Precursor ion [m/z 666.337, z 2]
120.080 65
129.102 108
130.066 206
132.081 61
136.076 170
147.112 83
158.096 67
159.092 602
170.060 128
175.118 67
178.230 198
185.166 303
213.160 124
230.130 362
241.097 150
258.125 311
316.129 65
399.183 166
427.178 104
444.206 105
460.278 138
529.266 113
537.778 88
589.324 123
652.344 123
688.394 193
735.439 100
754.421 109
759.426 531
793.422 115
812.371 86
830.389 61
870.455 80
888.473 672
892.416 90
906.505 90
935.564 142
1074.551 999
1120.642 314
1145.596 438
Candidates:
#1 WAWEAVEALEK | 0.99
Modifications: none | Formula: C63H90N14O18 | Calculated monoisotopic mass: 1330.6558 Da | Intensity explained: 62% | Cleavages seen: 8 of 10 | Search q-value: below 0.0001 | Order not fixed by the main ion series: A8-E10
Fragment matches:
120.080 65 ?
129.102 108 y(1)-H2O
130.066 206 ?
132.081 61 ?
136.076 170 ?
147.112 83 y(1)
158.096 67 ?
159.092 602 imm(W)
170.060 128 ?
175.118 67 ?
178.230 198 ?
185.166 303 ?
213.160 124 ?
230.130 362 a(2)
241.097 150 ?
258.125 311 b(2)
316.129 65 int WE
399.183 166 ?
427.178 104 ?
444.206 105 b(3)
460.278 138 y(4)
529.266 113 y(9)-NH3^2
537.778 88 y(9)^2
589.324 123 y(5)
652.344 123 ?
688.394 193 y(6)
735.439 100 ?
754.421 109 ?
759.426 531 y(7)
793.422 115 ?
812.371 86 ?
830.389 61 ?
870.455 80 y(8)-H2O
888.473 672 y(8)
892.416 90 ?
906.505 90 ?
935.564 142 ?
1074.551 999 y(9)
1120.642 314 ?
1145.596 438 y(10)

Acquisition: Proteins were digested with trypsin. Fragmentation: HCD; instrument: Orbitrap Fusion Lumos.